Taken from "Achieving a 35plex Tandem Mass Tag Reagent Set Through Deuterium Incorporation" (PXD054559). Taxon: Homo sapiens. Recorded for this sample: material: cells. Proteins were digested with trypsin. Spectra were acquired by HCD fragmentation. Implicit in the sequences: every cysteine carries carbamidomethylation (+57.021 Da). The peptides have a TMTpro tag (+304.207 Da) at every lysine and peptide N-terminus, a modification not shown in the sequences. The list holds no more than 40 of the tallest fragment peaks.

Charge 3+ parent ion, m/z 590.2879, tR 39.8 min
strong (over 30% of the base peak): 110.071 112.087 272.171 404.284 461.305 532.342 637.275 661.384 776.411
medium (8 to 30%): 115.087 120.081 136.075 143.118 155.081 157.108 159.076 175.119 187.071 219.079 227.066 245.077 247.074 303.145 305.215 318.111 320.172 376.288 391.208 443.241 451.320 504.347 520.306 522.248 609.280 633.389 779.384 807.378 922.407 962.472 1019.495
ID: no peptide assigned